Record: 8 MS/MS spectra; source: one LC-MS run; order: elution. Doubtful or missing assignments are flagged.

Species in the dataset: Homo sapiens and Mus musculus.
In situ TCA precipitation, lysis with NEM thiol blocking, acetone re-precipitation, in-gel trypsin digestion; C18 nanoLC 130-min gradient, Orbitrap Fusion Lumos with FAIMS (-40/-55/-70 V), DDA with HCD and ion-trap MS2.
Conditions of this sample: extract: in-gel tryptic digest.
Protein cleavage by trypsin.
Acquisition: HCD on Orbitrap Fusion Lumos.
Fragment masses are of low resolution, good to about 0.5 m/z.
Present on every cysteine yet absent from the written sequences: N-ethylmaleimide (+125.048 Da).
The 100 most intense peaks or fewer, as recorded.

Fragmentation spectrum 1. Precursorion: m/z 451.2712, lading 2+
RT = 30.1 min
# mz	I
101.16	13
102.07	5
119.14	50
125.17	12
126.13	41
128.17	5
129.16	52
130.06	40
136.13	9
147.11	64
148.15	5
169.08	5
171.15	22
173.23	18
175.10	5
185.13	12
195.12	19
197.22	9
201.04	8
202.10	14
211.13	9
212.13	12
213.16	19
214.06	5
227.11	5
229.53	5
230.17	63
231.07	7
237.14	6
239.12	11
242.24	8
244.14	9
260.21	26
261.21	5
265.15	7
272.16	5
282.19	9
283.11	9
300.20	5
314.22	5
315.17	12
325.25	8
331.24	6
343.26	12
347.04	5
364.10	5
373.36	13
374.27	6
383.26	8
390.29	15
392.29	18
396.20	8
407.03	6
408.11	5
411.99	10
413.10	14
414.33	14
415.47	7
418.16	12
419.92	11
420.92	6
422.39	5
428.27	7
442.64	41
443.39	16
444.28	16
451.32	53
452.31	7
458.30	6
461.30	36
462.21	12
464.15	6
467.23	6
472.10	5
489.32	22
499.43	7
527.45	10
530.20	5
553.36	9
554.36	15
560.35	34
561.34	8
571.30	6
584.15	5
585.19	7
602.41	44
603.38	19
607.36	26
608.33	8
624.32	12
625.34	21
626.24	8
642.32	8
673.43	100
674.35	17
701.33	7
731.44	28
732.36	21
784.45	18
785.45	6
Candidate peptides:
- (ac)-KELASALK, highly likely
Calculated monoisotopic mass: 900.5280 Da
Intensity explained: 31%
Measured neutral mass: 900.528 Da
Fragment matches: 129.16 -> y1-H2O | 147.11 -> y1 | 171.15 -> b1 | 242.24 -> y2-H2O | 260.21 -> y2 | 272.16 -> a2 | 282.19 -> b2-H2O | 283.11 -> b2-NH3 | 300.20 -> b2 | 314.22 -> y3-NH3 | 331.24 -> y3 | 396.20 -> b3-NH3 | 413.10 -> b3 | 418.16 -> y4 | 442.64 -> parent-H2O 2+ | 467.23 -> b4-NH3 | 489.32 -> y5 | 553.36 -> b5-H2O | 571.30 -> b5 | 602.41 -> y6 | 603.38 -> y6 isotope | 624.32 -> b6-H2O | 625.34 -> b6-NH3 | 626.24 -> b6-NH3 isotope | 642.32 -> b6 | 731.44 -> y7

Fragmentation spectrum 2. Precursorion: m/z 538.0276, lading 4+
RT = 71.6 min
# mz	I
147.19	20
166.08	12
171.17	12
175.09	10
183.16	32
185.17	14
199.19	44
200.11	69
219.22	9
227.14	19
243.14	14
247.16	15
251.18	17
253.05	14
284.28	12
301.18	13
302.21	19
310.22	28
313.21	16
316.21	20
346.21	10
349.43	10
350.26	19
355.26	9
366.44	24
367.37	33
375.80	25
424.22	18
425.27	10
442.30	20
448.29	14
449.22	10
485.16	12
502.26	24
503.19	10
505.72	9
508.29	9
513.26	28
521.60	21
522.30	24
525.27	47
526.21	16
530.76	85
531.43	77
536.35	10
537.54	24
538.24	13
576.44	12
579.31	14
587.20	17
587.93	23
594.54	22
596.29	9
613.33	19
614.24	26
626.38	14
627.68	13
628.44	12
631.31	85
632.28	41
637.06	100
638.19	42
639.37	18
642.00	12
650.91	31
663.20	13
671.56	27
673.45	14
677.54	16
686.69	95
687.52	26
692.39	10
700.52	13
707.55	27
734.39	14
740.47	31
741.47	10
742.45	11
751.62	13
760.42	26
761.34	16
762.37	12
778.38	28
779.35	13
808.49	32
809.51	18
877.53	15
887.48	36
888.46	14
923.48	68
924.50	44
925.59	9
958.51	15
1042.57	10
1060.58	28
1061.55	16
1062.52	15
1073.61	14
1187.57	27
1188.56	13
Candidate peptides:
- SDKGNEFVVIHN(deam)GIITNYK, highly likely
Calculated monoisotopic mass: 2148.0851 Da
Intensity explained: 41%
From protein: Glutamine--fructose-6-phosphate aminotransferase [isomerizing] 2 (GFPT2, O94808)
Taxon: Homo sapiens
Measured neutral mass: 2148.081 Da
Fragment matches: 147.19 -> y1 | 166.08 -> b3 2+ | 175.09 -> a2 | 310.22 -> y2 | 313.21 -> b3-H2O | 316.21 -> b6 2+ | 424.22 -> y3 | 502.26 -> b5 | 503.19 -> b5 isotope | 508.29 -> y4-NH3 | 525.27 -> y4 | 526.21 -> y4 isotope | 530.76 -> y9 2+ | 613.33 -> b6-H2O | 631.31 -> b6 | 632.28 -> b6 isotope | 637.06 -> y11 2+ | 671.56 -> b12 2+ | 686.69 -> y12 2+ | 778.38 -> b7 | 779.35 -> b7 isotope | 808.49 -> y7 | 809.51 -> y7 isotope | 877.53 -> b8 | 923.48 -> y8 | 924.50 -> y8 isotope | 958.51 -> b9-H2O | 1060.58 -> y9 | 1061.55 -> y9 isotope

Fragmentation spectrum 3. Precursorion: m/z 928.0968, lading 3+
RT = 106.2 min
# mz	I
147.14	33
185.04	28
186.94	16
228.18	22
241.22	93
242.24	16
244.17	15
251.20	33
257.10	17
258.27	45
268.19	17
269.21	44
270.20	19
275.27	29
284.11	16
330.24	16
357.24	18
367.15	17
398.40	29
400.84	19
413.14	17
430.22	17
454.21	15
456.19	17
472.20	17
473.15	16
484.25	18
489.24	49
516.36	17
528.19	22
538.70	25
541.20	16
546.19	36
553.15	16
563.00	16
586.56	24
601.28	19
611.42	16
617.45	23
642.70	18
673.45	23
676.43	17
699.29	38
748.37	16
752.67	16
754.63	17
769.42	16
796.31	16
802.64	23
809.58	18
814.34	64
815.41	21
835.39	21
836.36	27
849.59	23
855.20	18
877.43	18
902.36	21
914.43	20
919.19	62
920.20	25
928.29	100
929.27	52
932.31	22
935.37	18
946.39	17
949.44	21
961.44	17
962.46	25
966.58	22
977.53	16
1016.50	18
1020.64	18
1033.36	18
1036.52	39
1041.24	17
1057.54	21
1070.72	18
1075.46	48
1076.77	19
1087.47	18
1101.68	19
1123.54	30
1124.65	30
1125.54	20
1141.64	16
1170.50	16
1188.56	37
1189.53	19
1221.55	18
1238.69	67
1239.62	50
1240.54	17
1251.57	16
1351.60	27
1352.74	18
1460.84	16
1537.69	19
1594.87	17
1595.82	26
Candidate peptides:
- (ac)-LLEDGEDFNLGDALDSSNSMQTIQK, about even
Measured neutral mass: 2781.269 Da
Fragment matches: 147.14 -> y1 | 241.22 -> a2 | 251.20 -> b2-H2O | 269.21 -> b2 | 275.27 -> y2 | 489.24 -> y4 | 617.45 -> y5 | 676.43 -> y12 2+ | 699.29 -> b6 | 748.37 -> y6 | 769.42 -> y14 2+ | 796.31 -> b7-H2O | 814.34 -> b7 | 815.41 -> b7 isotope | 835.39 -> y7 | 949.44 -> y8 | 961.44 -> b8 | 1036.52 -> y9 | 1075.46 -> b9 | 1123.54 -> y10 | 1170.50 -> b10-H2O | 1188.56 -> b10 | 1189.53 -> b10 isotope | 1221.55 -> y11-NH3 | 1238.69 -> y11 | 1239.62 -> y11 isotope | 1351.60 -> y12 | 1352.74 -> y12 isotope | 1537.69 -> y14 | 1594.87 -> y15

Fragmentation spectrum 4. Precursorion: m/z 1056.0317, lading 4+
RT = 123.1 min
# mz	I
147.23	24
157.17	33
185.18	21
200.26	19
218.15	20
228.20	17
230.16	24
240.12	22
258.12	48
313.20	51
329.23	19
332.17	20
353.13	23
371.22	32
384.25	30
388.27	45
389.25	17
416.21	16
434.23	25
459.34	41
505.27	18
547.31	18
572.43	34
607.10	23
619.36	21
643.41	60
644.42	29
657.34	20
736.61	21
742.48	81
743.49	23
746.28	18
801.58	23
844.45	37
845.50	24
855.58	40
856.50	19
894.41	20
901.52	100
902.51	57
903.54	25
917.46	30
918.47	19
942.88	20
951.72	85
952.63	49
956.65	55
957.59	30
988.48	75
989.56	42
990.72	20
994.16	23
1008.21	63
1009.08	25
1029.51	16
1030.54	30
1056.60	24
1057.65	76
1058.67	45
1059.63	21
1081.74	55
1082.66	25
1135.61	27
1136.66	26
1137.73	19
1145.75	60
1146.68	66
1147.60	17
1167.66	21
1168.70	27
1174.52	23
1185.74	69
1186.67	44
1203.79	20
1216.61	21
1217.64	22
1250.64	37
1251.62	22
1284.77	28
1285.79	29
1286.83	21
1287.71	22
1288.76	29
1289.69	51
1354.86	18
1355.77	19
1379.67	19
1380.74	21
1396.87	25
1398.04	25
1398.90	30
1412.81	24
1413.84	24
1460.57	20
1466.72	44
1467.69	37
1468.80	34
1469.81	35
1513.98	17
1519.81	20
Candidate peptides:
- AIQAYGMKPHDIFEANDLFEN(deam)GNMTQVQTTLVALAGLAK, more likely than not
- AIQAYGMKPHDIFEAN(deam)DLFENGNMTQVQTTLVALAGLAK, less likely
- AIQAYGMKPHDIFEANDLFENGN(deam)MTQVQTTLVALAGLAK, less likely
Measured neutral mass: 4220.098 Da
Fragment matches for the first candidate: 147.23 -> y1 | 157.17 -> a2 | 185.18 -> b2 | 218.15 -> y2 | 230.16 -> y5 2+ | 313.20 -> b3 | 384.25 -> b4 | 388.27 -> y4 | 459.34 -> y5 | 547.31 -> b5 | 572.43 -> y6 | 607.10 -> b11 2+ | 643.41 -> y7 | 644.42 -> y7 isotope | 742.48 -> y8 | 743.49 -> y8 isotope | 801.58 -> b14 2+ | 855.58 -> y9 | 856.50 -> y9 isotope | 951.72 -> b17 2+ | 956.65 -> y10 | 957.59 -> y10 isotope | 1008.21 -> b18 2+ | 1030.54 -> y20 2+ | 1081.74 -> b19 2+ | 1168.70 -> y12-NH3 | 1185.74 -> y12 | 1186.67 -> y12 isotope | 1203.79 -> b21 2+ | 1284.77 -> y13 | 1354.86 -> b24 2+ | 1412.81 -> y14 | 1413.84 -> y14 isotope | 1513.98 -> y15

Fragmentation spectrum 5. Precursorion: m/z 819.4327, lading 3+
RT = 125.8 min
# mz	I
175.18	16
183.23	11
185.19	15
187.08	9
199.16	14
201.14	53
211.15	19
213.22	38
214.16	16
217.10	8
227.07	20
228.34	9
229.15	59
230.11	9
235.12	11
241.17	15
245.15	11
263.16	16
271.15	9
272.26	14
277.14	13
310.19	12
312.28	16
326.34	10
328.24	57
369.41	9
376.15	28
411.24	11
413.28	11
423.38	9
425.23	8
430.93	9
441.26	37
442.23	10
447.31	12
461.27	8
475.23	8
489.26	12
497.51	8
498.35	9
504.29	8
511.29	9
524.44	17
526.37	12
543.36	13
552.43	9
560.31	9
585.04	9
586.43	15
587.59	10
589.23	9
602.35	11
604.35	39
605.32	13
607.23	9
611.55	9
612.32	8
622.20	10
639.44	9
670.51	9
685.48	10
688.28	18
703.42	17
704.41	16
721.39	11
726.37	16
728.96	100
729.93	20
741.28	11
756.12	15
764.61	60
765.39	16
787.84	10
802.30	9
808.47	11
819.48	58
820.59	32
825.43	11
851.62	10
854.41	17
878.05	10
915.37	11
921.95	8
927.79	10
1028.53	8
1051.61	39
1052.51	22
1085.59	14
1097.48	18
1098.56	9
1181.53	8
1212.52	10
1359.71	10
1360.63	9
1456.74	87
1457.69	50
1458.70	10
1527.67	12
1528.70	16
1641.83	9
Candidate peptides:
- (ac)-SVVLYVILAPFDNEQSDLVHR, highly likely
Calculated monoisotopic mass: 2455.2747 Da
Intensity explained: 45%
Measured neutral mass: 2455.276 Da
Fragment matches: 175.18 -> y1 | 201.14 -> a2 | 211.15 -> b2-H2O | 229.15 -> b2 | 310.19 -> b3-H2O | 312.28 -> y2 | 328.24 -> b3 | 411.24 -> y3 | 413.28 -> a4 | 441.26 -> b4 | 442.23 -> b4 isotope | 524.44 -> y4 | 604.35 -> b5 | 605.32 -> b5 isotope | 639.44 -> y5 | 703.42 -> b6 | 726.37 -> y6 | 728.96 -> y12 2+ | 764.61 -> y13 2+ | 854.41 -> y7 | 1097.48 -> y9 | 1098.56 -> y9 isotope | 1212.52 -> y10 | 1359.71 -> y11 or b12 | 1456.74 -> y12 | 1457.69 -> y12 isotope | 1527.67 -> y13

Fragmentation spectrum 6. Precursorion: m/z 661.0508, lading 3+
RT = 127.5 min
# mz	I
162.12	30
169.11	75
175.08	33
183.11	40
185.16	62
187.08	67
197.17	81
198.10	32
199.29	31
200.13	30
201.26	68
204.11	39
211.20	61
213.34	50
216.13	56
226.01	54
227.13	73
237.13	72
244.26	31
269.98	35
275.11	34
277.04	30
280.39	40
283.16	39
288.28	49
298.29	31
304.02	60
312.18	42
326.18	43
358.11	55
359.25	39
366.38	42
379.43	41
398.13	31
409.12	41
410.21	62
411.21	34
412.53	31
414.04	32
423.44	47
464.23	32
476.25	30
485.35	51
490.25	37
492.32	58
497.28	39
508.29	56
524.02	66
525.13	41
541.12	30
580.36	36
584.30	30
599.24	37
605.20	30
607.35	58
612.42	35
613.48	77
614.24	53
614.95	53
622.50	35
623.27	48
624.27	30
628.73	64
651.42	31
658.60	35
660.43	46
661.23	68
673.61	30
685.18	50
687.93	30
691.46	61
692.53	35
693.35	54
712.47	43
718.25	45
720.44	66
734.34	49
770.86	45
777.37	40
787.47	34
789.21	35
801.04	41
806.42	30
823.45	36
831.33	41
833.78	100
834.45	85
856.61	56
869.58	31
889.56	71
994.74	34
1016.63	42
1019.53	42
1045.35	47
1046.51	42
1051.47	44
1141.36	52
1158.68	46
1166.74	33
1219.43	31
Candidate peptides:
- VPDVLPVLPDLPLPAIQAN, highly likely
Calculated monoisotopic mass: 1980.1296 Da
Intensity explained: 16%
From protein: Elongin-A (ELOA, Q14241)
Taxon: Homo sapiens
Measured neutral mass: 1980.131 Da
Specificity: one end was not made by the enzyme
Fragment matches: 169.11 -> a2 | 197.17 -> b2 | 204.11 -> y2 | 312.18 -> b3 | 613.48 -> y6 | 628.73 -> b12 2+ | 685.18 -> b13 2+ | 720.44 -> b7 | 806.42 -> y8-NH3 | 823.45 -> y8 | 889.56 -> b17 2+ | 1051.47 -> y10 | 1158.68 -> b11

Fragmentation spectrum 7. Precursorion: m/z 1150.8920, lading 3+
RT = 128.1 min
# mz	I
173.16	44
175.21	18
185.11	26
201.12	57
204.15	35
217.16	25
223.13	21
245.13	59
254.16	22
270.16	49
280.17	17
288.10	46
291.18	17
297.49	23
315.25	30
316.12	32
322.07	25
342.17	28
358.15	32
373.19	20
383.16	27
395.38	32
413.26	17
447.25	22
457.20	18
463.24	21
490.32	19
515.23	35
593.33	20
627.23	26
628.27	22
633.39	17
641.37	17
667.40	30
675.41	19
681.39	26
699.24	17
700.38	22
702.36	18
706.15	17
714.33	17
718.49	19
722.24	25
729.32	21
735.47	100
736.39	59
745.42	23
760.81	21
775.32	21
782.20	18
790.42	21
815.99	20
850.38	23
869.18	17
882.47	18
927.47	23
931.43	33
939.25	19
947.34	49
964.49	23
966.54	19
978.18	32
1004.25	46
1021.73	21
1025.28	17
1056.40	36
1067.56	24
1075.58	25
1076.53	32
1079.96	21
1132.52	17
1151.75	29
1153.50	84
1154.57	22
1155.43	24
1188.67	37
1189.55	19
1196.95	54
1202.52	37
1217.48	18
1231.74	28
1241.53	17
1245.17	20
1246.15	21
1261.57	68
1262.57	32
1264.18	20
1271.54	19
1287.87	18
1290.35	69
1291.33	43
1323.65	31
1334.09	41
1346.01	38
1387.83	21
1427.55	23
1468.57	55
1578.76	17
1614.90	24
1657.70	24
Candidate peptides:
- SLSLNPFLWSPFESLCEIGEKPDPDQTFK selected as M+1, almost certain
Calculated monoisotopic mass: 3448.6537 Da
Intensity explained: 32%
Measured neutral mass: 3449.654 Da (M+1 peak)
Fragment matches: 173.16 -> a2 | 201.12 -> b2 | 270.16 -> b3-H2O | 288.10 -> b3 | 373.19 -> a4 | 383.16 -> b4-H2O | 395.38 -> y3 | 515.23 -> b5 | 735.47 -> y6 | 736.39 -> y6 isotope | 850.38 -> y7 | 947.34 -> y8 | 966.54 -> y16 2+ | 1075.58 -> y9 | 1153.50 -> y19 2+ | 1196.95 -> y20 2+ | 1261.57 -> y11 | 1262.57 -> y11 isotope | 1346.01 -> y22 2+ | 1468.57 -> y24 2+ | 1578.76 -> b27 2+

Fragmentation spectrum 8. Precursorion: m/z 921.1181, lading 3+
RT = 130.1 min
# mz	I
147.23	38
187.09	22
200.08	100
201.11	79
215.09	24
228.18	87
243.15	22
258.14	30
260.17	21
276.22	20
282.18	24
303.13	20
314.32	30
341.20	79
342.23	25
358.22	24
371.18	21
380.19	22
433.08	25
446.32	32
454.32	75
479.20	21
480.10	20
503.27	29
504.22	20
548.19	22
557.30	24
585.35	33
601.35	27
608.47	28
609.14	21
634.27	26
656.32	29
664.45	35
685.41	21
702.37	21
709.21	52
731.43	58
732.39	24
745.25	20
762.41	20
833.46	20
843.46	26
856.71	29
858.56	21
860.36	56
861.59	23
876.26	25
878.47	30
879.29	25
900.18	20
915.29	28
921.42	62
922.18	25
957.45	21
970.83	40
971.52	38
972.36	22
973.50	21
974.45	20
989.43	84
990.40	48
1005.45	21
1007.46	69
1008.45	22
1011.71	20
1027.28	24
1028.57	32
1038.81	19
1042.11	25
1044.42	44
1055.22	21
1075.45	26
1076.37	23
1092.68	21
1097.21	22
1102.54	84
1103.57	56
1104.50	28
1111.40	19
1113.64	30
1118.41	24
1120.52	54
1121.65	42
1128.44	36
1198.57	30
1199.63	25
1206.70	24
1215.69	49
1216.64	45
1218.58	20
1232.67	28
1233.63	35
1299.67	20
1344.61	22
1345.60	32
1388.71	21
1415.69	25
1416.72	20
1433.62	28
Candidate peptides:
- NILIM(ox)AGDEASTIAEIIEECGGLEK selected as M+1, almost certain
Calculated monoisotopic mass: 2759.3245 Da
Intensity explained: 39%
Measured neutral mass: 2760.332 Da (M+1 peak)
Fragment matches: 147.23 -> y1 | 200.08 -> a2 | 228.18 -> b2 | 258.14 -> y2-H2O | 276.22 -> y2 | 341.20 -> b3 | 446.32 -> y4 | 454.32 -> b4 | 503.27 -> y5 | 601.35 -> b5 | 664.45 -> b13-H2O 2+ | 709.21 -> b14 2+ | 731.43 -> y6 | 732.39 -> y6 isotope | 860.36 -> y7 | 989.43 -> y8 | 990.40 -> y8 isotope | 1102.54 -> y9 | 1103.57 -> y9 isotope | 1120.52 -> b20-H2O 2+ | 1215.69 -> y10 | 1216.64 -> y10 isotope | 1232.67 -> b12 | 1344.61 -> y11 | 1345.60 -> b13 | 1415.69 -> y12